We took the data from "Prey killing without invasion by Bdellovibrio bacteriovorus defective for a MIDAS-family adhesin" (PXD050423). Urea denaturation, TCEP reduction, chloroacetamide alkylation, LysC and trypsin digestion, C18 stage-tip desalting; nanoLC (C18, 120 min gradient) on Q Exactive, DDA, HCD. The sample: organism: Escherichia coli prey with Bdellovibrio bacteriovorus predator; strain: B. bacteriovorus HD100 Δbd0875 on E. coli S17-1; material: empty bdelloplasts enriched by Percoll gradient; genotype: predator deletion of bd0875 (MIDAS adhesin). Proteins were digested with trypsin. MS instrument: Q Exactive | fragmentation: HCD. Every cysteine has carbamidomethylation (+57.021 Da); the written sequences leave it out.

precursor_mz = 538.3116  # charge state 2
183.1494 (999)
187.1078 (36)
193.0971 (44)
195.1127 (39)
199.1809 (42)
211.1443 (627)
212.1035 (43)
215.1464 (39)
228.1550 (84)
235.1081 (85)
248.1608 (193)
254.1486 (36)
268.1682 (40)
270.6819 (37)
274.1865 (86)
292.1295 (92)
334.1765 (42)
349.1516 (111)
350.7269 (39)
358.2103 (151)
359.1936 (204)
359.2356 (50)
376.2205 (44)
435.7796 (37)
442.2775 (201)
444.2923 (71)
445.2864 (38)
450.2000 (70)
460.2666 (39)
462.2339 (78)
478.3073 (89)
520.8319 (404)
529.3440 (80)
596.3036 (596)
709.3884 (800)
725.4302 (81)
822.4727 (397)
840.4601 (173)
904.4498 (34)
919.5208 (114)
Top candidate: GVPLIGYQTK
Estimated probability: 99%
Next best: none close
Chemical formula: C50H82N12O14
Monoisotopic mass: 1074.6073 Da
Mass error: +1.2 ppm
Bonds covered: 6 of 9
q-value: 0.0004
Observed mass: 1074.609 Da
Order taken from the database: G1-V2, G6-Y7, T9-K10
What each peak is: {"y2": 248.1608, "b3": 254.1486, "IGY internal": 334.1765, "GYQ internal": 349.1516, "y3-H2O": 358.2103, "y3-NH3": 359.1936, "y3": 376.2205, "GYQT internal": 450.2000, "y8²⁺": 460.2666, "IGYQ internal": 462.2339, "y5": 596.3036, "y6": 709.3884, "y7": 822.4727, "y8": 919.5208}